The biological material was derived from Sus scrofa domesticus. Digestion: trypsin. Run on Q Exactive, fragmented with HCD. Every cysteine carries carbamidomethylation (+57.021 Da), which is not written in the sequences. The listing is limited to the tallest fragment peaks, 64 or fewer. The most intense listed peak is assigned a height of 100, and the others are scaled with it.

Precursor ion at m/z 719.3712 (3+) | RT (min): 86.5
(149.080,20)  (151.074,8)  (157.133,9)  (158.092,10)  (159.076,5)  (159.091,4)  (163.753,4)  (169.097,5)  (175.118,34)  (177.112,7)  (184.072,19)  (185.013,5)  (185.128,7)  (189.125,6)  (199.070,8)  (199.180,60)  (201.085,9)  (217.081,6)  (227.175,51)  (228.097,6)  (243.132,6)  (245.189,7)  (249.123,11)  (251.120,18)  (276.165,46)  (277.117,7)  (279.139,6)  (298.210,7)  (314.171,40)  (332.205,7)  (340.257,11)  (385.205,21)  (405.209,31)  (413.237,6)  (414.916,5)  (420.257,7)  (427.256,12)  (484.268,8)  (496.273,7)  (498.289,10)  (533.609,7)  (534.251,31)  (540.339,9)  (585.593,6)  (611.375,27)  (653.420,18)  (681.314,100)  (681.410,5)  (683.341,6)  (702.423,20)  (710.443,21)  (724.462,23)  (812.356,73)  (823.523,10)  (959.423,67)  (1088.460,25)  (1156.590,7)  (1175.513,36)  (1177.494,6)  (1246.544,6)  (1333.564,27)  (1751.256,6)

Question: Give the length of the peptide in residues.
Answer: Its length is 19 residues.

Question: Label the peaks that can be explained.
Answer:
y1: 175.118
y2: 276.165
y3: 405.209
y4: 534.251
y5: 681.314
y6: 812.356
y7: 959.423
y8: 1088.460
y9: 1175.513
y10: 1246.544
y11: 1333.564
b2: 227.175
b3: 340.257
b5: 540.339
b6: 653.420
b7: 724.462
b8: 823.523
y1-NH3: 158.092
a2: 199.180
internal IA-CO: 157.133
internal SA: 159.076
internal IA: 185.128
internal SE-H2O: 199.070
internal AE: 201.085
internal SE: 217.081
internal EL: 243.132
internal EF-CO: 249.123
internal EF: 277.117
internal LIA: 298.210
internal IAE: 314.171
internal AELA: 385.205
internal ELAV: 413.237
internal LIAE: 427.256

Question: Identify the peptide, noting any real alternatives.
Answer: LLIAELAVSASEFMFEETR
How sure: very high, 99%

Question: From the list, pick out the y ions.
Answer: y1, y2, y3, y4, y5, y6, y7, y8, y9, y10 and y11.

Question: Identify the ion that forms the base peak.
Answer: For m/z 681.314, the assignment is y5: the last 5 residues (FEETR), charge 1+.